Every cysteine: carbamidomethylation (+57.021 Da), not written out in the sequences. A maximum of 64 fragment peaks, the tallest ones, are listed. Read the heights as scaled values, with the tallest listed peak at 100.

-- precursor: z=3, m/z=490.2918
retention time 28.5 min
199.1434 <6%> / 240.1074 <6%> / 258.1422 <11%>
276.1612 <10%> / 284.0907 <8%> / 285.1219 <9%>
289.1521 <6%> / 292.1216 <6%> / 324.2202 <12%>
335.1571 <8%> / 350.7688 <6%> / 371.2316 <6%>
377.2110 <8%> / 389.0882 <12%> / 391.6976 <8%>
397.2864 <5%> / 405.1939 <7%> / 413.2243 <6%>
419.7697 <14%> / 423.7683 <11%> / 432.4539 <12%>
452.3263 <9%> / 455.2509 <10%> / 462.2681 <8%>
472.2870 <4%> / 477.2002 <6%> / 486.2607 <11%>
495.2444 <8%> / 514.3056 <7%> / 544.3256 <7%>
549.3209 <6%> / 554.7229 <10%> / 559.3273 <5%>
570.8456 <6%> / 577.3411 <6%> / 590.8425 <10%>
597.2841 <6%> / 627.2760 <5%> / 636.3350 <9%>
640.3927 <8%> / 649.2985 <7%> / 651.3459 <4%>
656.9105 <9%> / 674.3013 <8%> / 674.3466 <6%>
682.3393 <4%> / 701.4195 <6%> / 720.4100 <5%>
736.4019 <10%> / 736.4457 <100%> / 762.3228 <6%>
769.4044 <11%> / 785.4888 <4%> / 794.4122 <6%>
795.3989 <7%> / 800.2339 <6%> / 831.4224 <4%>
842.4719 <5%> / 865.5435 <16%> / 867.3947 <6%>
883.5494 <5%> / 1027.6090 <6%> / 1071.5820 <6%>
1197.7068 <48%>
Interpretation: ASIGLYKPLIHTR
Match confidence: 99%
Formula: C68H113N19O17
Calculated mass: 1467.8562 Da
Precursor error: -1.8 ppm
Bonds covered: 6 of 12
From protein: Alpha/beta hydrolase family protein (CCNA_03409, A0A0H3CD12)
Protein's organism: Caulobacter vibrioides
Measured neutral mass: 1467.854 Da
Stretches of unproven order: A1-I3, Y6-K7, P8-L9, H11-R13
Marked peaks: 736.4457 -> y6+, 1197.7068 -> y10+, 258.1422 -> int(SIG), 423.7683 -> y7-H2O++, 590.8425 -> y10-NH3++, 462.2681 -> int(GLYK), 514.3056 -> y8++, 1027.6090 -> y8+, 570.8456 -> y9++, 413.2243 -> y3+, 472.2870 -> b9++

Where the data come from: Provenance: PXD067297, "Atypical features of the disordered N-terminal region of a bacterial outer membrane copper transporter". The sample was prepared from Caulobacter vibrioides NA1000. Recorded for this sample: strain: NA1000; medium: PYE. Protease used: trypsin. What were the spectra measured on? timsTOF Pro.